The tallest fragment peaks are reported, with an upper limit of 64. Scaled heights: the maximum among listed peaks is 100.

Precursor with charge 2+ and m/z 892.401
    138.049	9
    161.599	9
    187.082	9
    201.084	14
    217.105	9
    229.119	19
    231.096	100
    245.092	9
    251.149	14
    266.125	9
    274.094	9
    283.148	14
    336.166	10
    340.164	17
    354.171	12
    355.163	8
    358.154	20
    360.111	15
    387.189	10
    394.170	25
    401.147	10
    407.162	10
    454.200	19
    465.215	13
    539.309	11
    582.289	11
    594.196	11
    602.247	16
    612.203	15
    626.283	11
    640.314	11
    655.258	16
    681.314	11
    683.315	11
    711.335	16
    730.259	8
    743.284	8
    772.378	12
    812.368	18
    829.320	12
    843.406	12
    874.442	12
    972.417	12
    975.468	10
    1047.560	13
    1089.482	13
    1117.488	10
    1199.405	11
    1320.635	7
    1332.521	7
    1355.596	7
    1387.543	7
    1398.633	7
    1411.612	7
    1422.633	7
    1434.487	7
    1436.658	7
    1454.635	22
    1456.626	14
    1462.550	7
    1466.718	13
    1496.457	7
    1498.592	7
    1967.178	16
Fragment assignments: 229.119 b2, 231.096 y2, 358.154 b3, 602.247 b5, 683.315 y7, 812.368 y8, 843.406 b8, 972.417 b9, 1436.658 b14-H2O, 1454.635 b14
Rank 1: IDEDEVAAEEPNAAVPD (confidence 0.99)
Modifications: none
Elemental formula: C74H114N18O33
Protein match: Heat shock protein HSP 90-beta (HSP90AB1, P08238)
Protein positions: 690-706
Observed mass: 1782.787 Da

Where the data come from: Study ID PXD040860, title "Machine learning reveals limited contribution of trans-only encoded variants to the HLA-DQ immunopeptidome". Sample from Homo sapiens. Enzyme: none (no digestion step). For these measurements the instrument was TripleTOF 5600.